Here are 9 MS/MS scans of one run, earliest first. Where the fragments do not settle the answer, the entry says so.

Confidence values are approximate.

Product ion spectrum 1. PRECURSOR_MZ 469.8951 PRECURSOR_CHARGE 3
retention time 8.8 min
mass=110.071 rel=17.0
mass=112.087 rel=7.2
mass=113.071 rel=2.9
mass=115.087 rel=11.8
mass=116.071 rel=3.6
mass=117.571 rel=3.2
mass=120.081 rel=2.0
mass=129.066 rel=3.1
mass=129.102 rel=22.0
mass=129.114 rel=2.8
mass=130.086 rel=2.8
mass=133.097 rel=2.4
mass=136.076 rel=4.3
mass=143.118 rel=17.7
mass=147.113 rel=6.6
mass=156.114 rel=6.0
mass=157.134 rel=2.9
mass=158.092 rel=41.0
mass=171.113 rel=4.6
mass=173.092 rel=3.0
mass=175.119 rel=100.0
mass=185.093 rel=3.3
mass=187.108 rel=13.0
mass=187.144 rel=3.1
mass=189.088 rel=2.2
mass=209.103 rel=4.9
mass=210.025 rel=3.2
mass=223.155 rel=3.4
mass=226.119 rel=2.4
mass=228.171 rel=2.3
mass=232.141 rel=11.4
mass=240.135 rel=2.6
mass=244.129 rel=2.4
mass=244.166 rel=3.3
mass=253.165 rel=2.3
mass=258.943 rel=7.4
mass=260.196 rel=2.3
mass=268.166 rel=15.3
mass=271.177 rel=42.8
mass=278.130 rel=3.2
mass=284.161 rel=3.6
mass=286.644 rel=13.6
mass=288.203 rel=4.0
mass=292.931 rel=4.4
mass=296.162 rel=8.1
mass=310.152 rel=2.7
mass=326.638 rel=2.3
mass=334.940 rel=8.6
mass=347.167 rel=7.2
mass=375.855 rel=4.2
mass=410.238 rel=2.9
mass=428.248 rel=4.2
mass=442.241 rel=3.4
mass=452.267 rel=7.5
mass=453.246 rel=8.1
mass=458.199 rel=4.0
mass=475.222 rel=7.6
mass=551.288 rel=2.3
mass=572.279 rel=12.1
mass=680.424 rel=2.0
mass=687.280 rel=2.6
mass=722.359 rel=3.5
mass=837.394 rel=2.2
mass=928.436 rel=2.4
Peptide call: GLTAHAGNNPQDGR [0.99]
Order not fixed by the main ion series: G1-L2, T3-A6, G7-N8
Identified fragments: 175.119 [y1], 158.092 [y1-NH3], 143.118 [a2], 110.071 [imm. H], 286.644 [y5²⁺], 572.279 [y5], 232.141 [y2], 475.222 [y4], 347.167 [y3], 112.087 [imm. R-NH3], 209.103 [internal AH], 171.113 [b2], 458.199 [y4-NH3], 722.359 [b8], 244.166 [a3], 278.130 [y5-NH3²⁺], 129.066 [internal AG], 173.092 [internal TA], 129.114 [imm. R], 310.152 [internal TAH], 226.119 [internal PQ], 551.288 [b6]

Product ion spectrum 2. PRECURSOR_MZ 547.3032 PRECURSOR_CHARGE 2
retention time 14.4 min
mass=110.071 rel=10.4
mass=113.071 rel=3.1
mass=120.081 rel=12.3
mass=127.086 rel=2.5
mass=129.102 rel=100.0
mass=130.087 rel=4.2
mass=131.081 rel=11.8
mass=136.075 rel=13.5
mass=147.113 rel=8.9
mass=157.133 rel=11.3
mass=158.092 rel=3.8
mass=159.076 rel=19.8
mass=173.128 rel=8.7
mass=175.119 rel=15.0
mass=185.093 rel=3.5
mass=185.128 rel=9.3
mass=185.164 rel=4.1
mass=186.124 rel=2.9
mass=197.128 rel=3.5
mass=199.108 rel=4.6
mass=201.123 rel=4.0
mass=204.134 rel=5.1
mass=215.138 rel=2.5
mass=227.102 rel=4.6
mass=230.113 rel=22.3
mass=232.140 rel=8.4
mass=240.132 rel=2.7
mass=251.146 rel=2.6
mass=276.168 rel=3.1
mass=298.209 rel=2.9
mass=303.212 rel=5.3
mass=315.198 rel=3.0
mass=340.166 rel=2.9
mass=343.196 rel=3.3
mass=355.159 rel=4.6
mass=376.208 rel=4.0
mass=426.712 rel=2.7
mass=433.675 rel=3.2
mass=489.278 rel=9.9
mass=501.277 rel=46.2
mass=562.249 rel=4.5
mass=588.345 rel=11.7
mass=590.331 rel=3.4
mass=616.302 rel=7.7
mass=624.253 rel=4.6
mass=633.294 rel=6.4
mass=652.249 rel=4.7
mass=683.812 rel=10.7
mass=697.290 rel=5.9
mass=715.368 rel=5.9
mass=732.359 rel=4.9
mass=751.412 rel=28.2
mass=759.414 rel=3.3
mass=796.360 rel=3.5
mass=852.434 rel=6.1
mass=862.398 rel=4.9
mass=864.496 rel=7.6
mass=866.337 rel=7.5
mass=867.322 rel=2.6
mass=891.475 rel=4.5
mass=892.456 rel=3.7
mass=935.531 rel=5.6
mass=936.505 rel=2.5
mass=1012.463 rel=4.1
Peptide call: SAAIYVGEKR [0.99]
Order not fixed by the main ion series: S1-A2, G7-E8
Identified fragments: 751.412 [y6], 230.113 [b3], 159.076 [b2], 175.119 [y1], 136.075 [imm. Y], 131.081 [a2], 588.345 [y5], 489.278 [y4], 864.496 [y7], 935.531 [y8], 303.212 [y2], 376.208 [y6²⁺], 158.092 [y1-NH3], 343.196 [b4]

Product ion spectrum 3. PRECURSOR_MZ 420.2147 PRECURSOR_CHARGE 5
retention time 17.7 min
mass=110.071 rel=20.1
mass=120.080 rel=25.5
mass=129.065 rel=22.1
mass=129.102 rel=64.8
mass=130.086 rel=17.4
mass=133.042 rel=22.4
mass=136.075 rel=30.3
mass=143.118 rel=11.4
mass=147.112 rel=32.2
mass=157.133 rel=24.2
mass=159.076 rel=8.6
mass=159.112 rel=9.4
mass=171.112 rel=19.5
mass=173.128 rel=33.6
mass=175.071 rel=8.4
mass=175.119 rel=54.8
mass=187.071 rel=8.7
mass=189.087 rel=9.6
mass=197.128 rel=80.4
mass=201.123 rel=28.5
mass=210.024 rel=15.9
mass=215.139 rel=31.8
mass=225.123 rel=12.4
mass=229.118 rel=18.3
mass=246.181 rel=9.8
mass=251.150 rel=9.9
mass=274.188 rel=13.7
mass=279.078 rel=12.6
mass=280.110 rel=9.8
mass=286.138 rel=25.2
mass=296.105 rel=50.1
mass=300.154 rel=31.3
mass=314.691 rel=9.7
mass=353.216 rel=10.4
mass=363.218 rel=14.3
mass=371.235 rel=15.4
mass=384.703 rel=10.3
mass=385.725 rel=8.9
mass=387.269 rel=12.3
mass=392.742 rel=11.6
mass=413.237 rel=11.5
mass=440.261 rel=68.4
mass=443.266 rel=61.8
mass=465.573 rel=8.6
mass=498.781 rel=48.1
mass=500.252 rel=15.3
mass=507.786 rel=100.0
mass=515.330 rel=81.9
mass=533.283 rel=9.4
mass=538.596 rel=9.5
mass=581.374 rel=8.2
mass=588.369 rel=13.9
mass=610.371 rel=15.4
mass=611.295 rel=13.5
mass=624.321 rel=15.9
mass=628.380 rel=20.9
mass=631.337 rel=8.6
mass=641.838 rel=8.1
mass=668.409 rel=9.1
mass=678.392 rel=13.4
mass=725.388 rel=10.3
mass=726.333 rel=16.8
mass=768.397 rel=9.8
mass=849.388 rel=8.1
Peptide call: LGELADSEEEKKHEEVVR [0.99]
Order not fixed by the main ion series: L1-G2, S7-E8, E9-K12, E14-V16
Identified fragments: 175.119 [y1], 300.154 [b3], 110.071 [imm. H], 171.112 [b2], 500.252 [y12³⁺], 274.188 [y2], 413.237 [b4], 143.118 [a2], 384.703 [y6²⁺], 768.397 [y6], 538.596 [y13³⁺], 631.337 [y5], 641.838 [y10²⁺]

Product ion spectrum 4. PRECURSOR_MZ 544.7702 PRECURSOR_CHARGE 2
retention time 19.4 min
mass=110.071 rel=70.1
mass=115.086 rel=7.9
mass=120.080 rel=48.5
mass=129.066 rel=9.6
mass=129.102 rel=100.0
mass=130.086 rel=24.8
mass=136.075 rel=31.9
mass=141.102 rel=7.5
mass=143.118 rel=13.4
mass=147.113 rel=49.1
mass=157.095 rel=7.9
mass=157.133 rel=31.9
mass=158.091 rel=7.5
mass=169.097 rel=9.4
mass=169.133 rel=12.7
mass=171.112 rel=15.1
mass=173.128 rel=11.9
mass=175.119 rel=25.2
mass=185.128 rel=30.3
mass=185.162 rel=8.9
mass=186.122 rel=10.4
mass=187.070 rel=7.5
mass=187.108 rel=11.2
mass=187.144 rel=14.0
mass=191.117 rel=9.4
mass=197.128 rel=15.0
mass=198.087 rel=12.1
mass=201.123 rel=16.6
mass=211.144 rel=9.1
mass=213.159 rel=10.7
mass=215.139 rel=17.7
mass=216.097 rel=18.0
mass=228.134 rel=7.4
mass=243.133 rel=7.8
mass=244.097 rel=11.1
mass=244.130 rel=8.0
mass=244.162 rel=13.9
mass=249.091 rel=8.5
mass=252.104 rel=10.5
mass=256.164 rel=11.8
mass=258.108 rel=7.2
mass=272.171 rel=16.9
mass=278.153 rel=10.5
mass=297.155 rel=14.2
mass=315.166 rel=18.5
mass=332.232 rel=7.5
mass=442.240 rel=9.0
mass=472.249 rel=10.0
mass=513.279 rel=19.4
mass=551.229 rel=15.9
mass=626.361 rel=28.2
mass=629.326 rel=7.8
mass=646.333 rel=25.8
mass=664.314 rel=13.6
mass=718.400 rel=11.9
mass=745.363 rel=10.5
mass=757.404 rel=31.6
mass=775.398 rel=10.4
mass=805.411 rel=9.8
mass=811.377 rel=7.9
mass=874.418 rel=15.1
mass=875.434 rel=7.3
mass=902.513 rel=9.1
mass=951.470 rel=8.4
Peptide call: LTEC[+57.0215]IAEPR [0.90]
Order not fixed by the main ion series: L1-T2, C4-I5, A6-E7
Identified fragments: 175.119 [y1], 215.139 [b2], 272.171 [y2], 874.418 [y7], 197.128 [b2-H2O], 187.144 [a2], 745.363 [y6], 472.249 [y4], 158.091 [y1-NH3]

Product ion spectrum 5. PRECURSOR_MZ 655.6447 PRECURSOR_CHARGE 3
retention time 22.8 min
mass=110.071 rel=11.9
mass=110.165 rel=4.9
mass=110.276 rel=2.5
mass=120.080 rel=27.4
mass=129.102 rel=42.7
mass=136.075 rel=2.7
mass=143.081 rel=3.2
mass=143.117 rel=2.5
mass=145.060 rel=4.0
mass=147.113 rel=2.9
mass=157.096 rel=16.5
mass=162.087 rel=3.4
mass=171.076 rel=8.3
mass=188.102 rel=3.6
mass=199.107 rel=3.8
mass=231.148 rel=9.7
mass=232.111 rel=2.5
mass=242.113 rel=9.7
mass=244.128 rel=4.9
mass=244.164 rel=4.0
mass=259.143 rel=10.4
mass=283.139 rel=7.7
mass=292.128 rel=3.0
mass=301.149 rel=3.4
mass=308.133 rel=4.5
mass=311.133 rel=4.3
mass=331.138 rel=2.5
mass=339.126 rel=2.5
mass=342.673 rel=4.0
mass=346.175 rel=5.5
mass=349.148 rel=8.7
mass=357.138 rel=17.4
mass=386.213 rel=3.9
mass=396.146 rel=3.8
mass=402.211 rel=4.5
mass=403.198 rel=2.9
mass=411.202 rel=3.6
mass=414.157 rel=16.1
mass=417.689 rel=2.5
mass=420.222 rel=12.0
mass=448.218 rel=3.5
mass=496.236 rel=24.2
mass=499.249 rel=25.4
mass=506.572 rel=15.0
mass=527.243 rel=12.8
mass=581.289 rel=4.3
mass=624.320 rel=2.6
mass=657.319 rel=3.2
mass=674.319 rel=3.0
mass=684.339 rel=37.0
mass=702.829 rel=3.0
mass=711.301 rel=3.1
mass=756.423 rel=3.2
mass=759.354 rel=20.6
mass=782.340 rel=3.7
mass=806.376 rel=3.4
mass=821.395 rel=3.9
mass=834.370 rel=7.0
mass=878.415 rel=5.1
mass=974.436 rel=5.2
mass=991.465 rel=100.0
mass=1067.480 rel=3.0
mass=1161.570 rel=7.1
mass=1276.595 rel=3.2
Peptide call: GAQGPAGPKGEPGQDGEMGPK [0.65]
Identified fragments: 129.102 [y1-H2O], 402.211 [b10-H2O²⁺], 244.164 [y2], 411.202 [b5], 674.319 [b15²⁺], 702.829 [b16²⁺], 147.113 [y1]

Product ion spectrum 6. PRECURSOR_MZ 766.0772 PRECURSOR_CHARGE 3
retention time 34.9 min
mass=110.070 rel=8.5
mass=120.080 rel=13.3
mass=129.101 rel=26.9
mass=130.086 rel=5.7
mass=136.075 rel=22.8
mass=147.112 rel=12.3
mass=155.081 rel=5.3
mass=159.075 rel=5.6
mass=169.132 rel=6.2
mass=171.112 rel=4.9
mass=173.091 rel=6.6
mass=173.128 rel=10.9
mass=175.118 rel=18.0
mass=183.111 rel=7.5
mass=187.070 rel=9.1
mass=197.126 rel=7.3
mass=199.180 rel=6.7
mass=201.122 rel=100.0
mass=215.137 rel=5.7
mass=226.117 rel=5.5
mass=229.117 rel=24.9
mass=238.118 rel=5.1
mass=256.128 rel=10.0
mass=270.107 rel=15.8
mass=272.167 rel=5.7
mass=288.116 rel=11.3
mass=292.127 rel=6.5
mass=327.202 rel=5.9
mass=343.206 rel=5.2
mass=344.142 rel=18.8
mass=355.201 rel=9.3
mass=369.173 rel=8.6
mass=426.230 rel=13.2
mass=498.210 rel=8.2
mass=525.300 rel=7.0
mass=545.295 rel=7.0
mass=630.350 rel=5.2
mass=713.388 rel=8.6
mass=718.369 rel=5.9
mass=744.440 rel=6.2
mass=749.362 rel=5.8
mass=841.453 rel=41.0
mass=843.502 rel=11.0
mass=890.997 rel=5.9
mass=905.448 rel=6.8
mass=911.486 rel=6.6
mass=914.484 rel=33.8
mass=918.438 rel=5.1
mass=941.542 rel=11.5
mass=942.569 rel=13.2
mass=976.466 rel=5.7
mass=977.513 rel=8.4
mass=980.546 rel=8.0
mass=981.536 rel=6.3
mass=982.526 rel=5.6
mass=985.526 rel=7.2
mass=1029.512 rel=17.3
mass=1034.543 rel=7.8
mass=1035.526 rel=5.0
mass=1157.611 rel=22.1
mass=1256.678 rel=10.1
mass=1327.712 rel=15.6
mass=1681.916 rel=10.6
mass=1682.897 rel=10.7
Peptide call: DIDATVPSAVAVKDPVVVETDR [0.90]
Order not fixed by the main ion series: D1-I2, A4-T5, P7-V10, P15-V16, V17-D21
Identified fragments: 201.122 [a2], 841.453 [y16²⁺], 914.484 [y8], 229.117 [b2], 1157.611 [y10], 344.142 [b3], 175.118 [y1], 1029.512 [y9], 270.107 [internal DAT-H2O], 1327.712 [y12], 426.230 [internal PSAVA], 288.116 [internal DAT], 1681.916 [y16], 1256.678 [y11], 256.128 [internal PSA], 187.070 [internal DA], 1034.543 [y20²⁺], 197.126 [internal VP], 525.300 [internal PSAVAV], 173.091 [internal AT], 169.132 [internal VP-CO], 890.997 [y17²⁺], 718.369 [y6], 159.075 [internal SA], 155.081 [internal AT-H2O], 238.118 [internal PSA-H2O], 171.112 [internal AV]

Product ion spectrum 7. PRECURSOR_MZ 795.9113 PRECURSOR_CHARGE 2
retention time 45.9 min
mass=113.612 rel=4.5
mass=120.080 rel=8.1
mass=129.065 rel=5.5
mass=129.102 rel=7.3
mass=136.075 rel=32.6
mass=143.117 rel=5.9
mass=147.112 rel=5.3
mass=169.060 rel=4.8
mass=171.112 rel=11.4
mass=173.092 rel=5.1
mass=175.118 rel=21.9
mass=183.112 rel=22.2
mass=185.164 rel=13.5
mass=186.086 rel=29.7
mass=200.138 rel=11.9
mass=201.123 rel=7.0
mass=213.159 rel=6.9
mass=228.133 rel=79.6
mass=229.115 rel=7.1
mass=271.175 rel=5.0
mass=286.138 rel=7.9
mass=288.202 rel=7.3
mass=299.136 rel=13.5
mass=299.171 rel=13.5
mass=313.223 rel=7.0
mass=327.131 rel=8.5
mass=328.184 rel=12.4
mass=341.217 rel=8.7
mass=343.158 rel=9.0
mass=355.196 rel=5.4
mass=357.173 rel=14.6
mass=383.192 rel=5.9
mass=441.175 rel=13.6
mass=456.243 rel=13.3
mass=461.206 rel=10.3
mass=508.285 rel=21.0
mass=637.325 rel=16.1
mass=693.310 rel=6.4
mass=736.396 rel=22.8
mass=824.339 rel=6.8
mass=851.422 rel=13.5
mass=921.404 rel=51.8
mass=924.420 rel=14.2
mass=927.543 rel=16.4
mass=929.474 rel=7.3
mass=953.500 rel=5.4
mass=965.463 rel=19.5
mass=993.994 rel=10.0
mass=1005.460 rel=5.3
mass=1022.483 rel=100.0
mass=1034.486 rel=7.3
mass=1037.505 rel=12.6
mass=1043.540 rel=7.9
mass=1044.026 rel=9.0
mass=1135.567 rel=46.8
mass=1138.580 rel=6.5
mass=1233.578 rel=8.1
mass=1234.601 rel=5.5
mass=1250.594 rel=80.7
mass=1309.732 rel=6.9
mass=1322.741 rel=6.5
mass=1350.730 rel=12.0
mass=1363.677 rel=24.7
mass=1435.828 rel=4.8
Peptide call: GAVIDLGNDVEGYLR [0.99]
Order not fixed by the main ion series: G1-A2, G12-Y13
Identified fragments: 1022.483 [y9], 1250.594 [y11], 228.133 [b3], 1135.567 [y10], 136.075 [imm. Y], 1363.677 [y12], 736.396 [y6], 175.118 [y1], 508.285 [y4], 965.463 [y8], 637.325 [y5], 185.164 [internal VI-CO], 851.422 [y7], 456.243 [b5], 328.184 [internal VID], 200.138 [a3], 171.112 [internal AV], 341.217 [b4], 1233.578 [y11-NH3], 286.138 [internal DLG], 288.202 [y2], 229.115 [internal ID], 313.223 [a4], 201.123 [internal ID-CO], 213.159 [internal VI], 143.117 [internal AV-CO], 129.065 [b2], 1005.460 [y9-NH3], 271.175 [y2-NH3]
Looks chimeric with: ANLVEGVRPDSIVIPMQC[+57.0215]VMR (3+), giving 186.086 [b2], 299.171 [b3], 693.310 [y5], 921.404 [y7], 1034.486 [y8], 1138.580 [b11], 1350.730 [b13]

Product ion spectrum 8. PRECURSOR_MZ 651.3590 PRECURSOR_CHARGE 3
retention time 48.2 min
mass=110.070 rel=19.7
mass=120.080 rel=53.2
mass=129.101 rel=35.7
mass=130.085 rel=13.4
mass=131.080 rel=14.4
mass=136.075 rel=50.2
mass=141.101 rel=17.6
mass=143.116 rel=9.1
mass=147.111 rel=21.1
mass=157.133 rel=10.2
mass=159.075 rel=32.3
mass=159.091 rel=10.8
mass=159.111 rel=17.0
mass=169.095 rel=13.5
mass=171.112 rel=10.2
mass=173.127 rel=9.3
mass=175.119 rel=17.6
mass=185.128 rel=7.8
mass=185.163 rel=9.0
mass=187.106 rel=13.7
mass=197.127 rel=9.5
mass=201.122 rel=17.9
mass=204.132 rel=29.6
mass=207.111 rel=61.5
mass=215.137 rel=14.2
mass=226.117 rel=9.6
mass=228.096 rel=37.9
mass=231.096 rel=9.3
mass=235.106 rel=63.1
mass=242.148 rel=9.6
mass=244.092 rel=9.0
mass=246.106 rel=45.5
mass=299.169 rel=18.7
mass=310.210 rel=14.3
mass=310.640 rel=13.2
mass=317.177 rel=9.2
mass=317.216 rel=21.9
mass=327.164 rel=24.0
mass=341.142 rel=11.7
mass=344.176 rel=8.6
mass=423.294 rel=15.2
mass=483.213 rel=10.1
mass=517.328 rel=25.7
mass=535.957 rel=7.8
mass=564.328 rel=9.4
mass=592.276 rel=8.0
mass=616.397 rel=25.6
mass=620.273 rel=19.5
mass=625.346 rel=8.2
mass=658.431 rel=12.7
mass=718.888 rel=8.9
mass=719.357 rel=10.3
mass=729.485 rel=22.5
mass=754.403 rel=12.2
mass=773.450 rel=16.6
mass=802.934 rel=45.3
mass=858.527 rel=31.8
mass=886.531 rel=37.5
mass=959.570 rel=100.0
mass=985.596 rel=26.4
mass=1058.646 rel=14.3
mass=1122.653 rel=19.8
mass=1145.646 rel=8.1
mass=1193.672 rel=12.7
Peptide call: AYIPAGDAAHVLDAVTVLR [0.99]
Order not fixed by the main ion series: A1-Y2, G6-A8, A14-L18
Identified fragments: 235.106 [b2], 207.111 [a2], 136.075 [imm. Y], 802.934 [y16²⁺], 886.531 [y8], 985.596 [y9], 1122.653 [y10], 110.070 [imm. H], 175.119 [y1], 773.450 [y7], 1193.672 [y11], 658.431 [y6], 754.403 [y15²⁺], 341.142 [internal PAGD], 483.213 [internal PAGDAA], 226.117 [internal PAG], 244.092 [internal AGD], 718.888 [y14²⁺]

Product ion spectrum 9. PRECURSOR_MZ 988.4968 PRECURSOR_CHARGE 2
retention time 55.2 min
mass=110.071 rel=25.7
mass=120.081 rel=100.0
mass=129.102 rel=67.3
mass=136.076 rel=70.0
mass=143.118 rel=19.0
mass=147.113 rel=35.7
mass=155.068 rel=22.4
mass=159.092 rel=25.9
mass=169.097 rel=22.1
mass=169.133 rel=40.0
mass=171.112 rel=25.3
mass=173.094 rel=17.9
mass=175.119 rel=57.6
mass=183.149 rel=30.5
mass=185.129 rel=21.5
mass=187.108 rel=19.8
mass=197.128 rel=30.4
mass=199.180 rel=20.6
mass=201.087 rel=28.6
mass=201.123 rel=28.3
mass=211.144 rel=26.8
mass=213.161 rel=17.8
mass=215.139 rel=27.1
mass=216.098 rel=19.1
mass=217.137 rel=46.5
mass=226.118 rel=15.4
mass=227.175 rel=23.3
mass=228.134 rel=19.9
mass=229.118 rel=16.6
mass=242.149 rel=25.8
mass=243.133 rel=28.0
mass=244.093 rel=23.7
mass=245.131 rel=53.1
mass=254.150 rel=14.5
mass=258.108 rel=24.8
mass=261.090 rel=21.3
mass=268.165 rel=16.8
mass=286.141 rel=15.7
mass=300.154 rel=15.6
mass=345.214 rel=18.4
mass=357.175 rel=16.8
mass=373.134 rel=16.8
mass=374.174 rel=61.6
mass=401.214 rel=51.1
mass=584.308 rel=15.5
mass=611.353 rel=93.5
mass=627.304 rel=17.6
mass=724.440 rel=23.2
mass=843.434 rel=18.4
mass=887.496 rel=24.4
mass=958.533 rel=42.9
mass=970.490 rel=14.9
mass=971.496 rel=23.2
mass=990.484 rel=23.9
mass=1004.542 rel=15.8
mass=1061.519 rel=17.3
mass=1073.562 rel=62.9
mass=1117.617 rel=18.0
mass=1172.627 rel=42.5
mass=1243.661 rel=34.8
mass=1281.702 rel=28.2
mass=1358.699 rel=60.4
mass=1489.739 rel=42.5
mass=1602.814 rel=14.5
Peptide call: IMELMDAVDAYIPIPER [0.99]
Order not fixed by the main ion series: I1-M2, P13-I14, P15-E16
Identified fragments: 611.353 [y5], 136.076 [imm. Y], 1073.562 [y9], 374.174 [b3], 1358.699 [y12], 175.119 [y1], 245.131 [b2], 401.214 [y3], 217.137 [a2], 958.533 [y8], 1172.627 [y10], 1489.739 [y13], 1243.661 [y11], 887.496 [y7], 724.440 [y6], 357.175 [internal AVDA], 286.141 [internal DAV], 1602.814 [y14]

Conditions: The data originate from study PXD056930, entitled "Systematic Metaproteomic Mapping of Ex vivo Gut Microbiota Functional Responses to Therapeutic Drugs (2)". The study tests how 312 therapeutic compounds affect the metaproteomes of six ex vivo cultured human gut microbiota, looking at functional redundancy and antimicrobial resistance proteins. This deposit holds two label-free runs from the drug-screen plates. Protease for the digest: trypsin. Tandem mass spectra were obtained on Orbitrap Exploris 480 by means of HCD fragmentation.